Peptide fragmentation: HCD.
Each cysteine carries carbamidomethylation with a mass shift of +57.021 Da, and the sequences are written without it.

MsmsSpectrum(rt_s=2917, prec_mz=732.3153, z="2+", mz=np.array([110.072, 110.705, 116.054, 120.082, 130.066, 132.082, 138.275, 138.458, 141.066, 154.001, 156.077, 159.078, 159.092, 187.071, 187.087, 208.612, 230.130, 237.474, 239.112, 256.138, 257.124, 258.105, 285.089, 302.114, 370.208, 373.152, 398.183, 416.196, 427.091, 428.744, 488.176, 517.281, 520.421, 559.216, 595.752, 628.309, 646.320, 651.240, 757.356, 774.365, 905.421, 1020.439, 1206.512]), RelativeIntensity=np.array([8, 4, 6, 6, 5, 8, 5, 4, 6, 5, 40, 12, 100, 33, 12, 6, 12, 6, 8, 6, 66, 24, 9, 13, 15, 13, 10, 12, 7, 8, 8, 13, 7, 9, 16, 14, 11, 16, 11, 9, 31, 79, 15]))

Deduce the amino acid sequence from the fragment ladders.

The 2+ precursor ion, m/z 732.3153, has neutral mass 1462.616 Da.

y series, read from the C-terminus, starting from water plus a proton (19.018):
y1 156.077: +137.059 = H
y2 257.124: +101.047 = T
y3 370.208: +113.084 = L/I
y4 517.281: +147.073 = F
y5 646.320: +129.039 = E
y6 774.365: +128.045 = Q
y7 905.421: +131.056 = M
y8 1020.439: +115.018 = D
y9 1206.512: +186.073 = W
Whole peptide (MH+) minus the last y ion: 257.11 = a gap that fits A + W, or E + Q (order open)

b series, reading in from the N-terminus, initial value a proton (1.007):
b(n) 187.071: +186.064 = a gap that fits W, or A + D, or E + G (order open)
b(n) 258.105: +71.034 = A
b(n) 559.216: +301.111 = a gap that fits D + W (order open)

So far the sequence reads [186.064 Da]AWDMQEFLTH, with masses in place of the unread parts. L stands for leucine or isoleucine, which have the same mass.

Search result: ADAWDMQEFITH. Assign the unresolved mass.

Gap 186.064 -> AD (186.064)
Its calculated mass is 1462.619 Da, and the precursor gives 1462.616.

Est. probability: 99%
Labelled peaks: imm. W (159.092), y8 (1020.439), y2 (257.124), y1 (156.077), b2 (187.071), y7 (905.421), b3 (258.105), y3 (370.208), y9 (1206.512), y5-H2O (628.309), int(WD) (302.114), int(DAW) (373.152), y4 (517.281), a2 (159.078), y5 (646.320), y6-NH3 (757.356), b5 (559.216), y6 (774.365), y2-H2O (239.112), imm. H (110.072), int(DAWD) (488.176), imm. F (120.082)